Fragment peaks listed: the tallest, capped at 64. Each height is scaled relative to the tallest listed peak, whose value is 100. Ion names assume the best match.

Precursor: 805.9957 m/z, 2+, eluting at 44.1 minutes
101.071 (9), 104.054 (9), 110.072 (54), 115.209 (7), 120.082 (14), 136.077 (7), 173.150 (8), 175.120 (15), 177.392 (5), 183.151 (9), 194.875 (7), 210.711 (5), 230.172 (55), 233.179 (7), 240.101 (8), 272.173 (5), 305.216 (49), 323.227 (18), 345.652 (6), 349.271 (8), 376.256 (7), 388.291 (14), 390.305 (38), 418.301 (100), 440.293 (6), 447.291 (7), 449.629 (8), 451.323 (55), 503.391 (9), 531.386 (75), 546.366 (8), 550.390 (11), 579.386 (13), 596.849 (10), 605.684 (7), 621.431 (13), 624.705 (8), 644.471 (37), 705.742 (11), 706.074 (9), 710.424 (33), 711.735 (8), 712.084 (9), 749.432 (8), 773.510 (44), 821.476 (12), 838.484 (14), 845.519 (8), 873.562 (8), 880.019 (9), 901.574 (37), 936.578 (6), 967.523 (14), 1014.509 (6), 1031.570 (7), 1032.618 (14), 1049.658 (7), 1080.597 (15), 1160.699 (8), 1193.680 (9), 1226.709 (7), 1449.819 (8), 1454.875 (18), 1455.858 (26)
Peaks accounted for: 451.323 y1 +K[+304.2071], 579.386 y2 +Q, 710.424 y3 +M, 838.484 y4 +Q, 967.523 y5 +E, 418.301 b1 +[+304.2071]-L, 531.386 b2 +I, 644.471 b3 +L, 773.510 b4 +E, 901.574 b5 +Q, 1032.618 b6 +M, 390.305 a1, 503.391 a2, 101.071 immonium Q, 104.054 immonium M, 305.216 whole tag
Candidates, best first:
1. [+304.2071]-LILEQMQK[+304.2071]	99%
Modifications: a TMTpro tag on the N-terminus and a TMTpro tag on K8; Monoisotopic mass: 1609.9722 Da; Error: +2.9 ppm; Residues whose order the peaks leave open: none

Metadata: Sample species: Mus musculus. Recorded for this sample: material: medial prefrontal cortex. Digestion enzyme: trypsin. Acquisition was done on Orbitrap Fusion Lumos.